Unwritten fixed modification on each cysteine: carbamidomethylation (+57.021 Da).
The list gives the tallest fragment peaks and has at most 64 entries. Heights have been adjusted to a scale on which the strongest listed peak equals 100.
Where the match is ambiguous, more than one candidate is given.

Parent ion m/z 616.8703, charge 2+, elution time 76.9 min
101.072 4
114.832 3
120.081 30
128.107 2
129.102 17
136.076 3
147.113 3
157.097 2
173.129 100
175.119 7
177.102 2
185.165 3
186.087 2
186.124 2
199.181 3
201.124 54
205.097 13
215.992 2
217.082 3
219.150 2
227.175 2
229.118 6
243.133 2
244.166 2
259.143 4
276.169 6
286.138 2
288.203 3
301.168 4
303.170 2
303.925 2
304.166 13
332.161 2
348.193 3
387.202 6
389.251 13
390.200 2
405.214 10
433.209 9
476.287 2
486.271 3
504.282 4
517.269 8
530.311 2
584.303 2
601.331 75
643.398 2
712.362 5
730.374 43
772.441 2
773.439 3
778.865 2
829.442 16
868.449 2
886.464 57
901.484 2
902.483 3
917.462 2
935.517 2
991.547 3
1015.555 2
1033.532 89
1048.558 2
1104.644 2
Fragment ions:
147.113,y1 +K
390.200,y3 +NE
991.547,y8
1104.644,y9 +L
389.251,b3 +KLF
129.102,y1-H2O
120.081,immonium F
Shortlist: {"KLFLEIVNEK": "60%", "none of these": "40%"}
Neutral mass: 1231.726 Da
Probable co-eluting peptide: TVFGVEPDLTR (2+), giving y1 175.119, b2 201.124, y2 276.169, b3 348.193, b4 405.214, b5 504.282, y5 601.331, b7 730.374, y7 829.442, y8 886.464, y9 1033.532

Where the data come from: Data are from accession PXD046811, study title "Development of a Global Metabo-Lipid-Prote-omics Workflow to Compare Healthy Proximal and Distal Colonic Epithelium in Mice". The sample was taken from Mus musculus. Sample details: genotype: wild type; health: healthy. The protease here was trypsin. Acquired on Q Exactive HF-X with HCD.